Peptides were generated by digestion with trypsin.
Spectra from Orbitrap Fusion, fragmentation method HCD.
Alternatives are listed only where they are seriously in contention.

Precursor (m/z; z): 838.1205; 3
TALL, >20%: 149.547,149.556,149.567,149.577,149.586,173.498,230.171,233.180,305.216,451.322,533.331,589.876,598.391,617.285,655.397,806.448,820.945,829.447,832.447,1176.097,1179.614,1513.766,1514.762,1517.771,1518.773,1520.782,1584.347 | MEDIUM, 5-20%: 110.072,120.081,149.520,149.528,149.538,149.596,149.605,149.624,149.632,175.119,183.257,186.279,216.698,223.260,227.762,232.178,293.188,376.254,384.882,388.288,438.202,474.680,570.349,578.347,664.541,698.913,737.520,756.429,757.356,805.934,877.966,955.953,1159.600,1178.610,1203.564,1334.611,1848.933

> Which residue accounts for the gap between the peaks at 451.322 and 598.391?
Gap: 147.069 | Match: phenylalanine (F) | Residue mass: 147.068

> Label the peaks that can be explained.
y1 451.322
b4++ 533.331
b5++ 589.876
precursor-NH3+++ 832.447
whole tag 305.216
b6++ 655.397
b9++ 820.945
y2 598.391
b10++ 877.966
b8++ 756.429
y8 1334.611
b1 737.520
y7 1203.564
b7++ 698.913
imm F 120.081

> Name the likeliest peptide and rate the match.
[+304.2071]-K[+304.2071]AEQLMSDENC[+57.0215]FK[+304.2071] [almost certain]

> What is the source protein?
Paired amphipathic helix protein Sin3a (Sin3a, Q60520), residues 1054 to 1066.

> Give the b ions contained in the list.
b1, b4, b5, b6, b7, b8, b9 and b10.

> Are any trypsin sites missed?
Count: 1. Location: after K1.

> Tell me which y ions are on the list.
y1, y2, y7 and y8.